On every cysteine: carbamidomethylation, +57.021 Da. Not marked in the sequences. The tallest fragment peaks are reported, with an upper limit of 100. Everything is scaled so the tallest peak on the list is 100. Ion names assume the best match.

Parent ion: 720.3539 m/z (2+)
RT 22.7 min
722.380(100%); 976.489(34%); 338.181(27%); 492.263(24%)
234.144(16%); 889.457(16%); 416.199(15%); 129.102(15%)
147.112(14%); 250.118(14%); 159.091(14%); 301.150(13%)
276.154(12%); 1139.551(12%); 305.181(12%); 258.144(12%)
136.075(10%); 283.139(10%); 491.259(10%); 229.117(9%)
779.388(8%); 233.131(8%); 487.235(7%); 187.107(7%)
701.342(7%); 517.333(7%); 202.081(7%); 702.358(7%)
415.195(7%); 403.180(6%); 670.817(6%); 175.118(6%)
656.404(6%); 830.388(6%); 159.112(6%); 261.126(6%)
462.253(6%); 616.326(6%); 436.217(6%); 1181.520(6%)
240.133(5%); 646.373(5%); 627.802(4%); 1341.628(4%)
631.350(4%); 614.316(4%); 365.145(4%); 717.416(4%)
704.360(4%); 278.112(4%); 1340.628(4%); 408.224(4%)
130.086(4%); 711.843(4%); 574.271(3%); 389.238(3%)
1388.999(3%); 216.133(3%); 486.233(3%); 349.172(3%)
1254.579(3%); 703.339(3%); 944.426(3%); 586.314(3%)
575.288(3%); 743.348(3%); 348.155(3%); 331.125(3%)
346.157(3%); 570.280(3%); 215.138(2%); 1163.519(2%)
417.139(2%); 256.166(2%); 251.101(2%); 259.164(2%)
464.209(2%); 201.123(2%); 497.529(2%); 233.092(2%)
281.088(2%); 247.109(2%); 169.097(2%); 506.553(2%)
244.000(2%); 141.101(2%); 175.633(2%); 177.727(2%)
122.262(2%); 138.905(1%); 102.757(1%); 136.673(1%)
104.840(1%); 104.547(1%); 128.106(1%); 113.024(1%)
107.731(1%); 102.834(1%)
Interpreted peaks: 129.10 -> y1-H2O; 130.09 -> y1-NH3; 136.08 -> imm Y; 147.11 -> y1; 159.11 -> a2; 169.10 -> b2-H2O; 187.11 -> b2; 258.14 -> y2-H2O; 276.15 -> y2; 283.14 -> b3-H2O; 301.15 -> b3; 331.13 -> internal SGN[+0.9840]A; 365.15 -> internal SNY; 389.24 -> y3; 436.22 -> a4; 464.21 -> b4; 517.33 -> y4; 570.28 -> y10²⁺; 646.37 -> y5; 670.82 -> y12²⁺; 711.84 -> precursor-NH3²⁺; 717.42 -> y6; 889.46 -> y8; 976.49 -> y9; 1139.55 -> y10; 1340.63 -> y12; 1341.63 -> y12 13C
Best candidate: VSNYSGN[+0.9840]AEKIEK (fairly high, 95%)
Theoretical neutral mass: 1438.6940 Da
Precursor mass error: -0.5 ppm
Explained intensity: 33%
Bond coverage: 11 of 12
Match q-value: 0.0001

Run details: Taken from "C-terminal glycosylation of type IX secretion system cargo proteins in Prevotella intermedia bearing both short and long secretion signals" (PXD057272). In terms of species, the sample is from Prevotella intermedia ATCC 25611 = DSM 20706. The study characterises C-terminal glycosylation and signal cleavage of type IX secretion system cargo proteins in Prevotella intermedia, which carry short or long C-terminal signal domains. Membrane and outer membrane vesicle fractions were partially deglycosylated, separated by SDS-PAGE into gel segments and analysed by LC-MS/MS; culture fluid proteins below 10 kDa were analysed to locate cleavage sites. Conditions of this sample: strain: ATCC 25611; medium: brain-heart infusion and tryptic soy broth with hemin, vitamin K and cysteine; time: 24 h growth. Protease used: trypsin. The mass spectrometer was Orbitrap Fusion Lumos.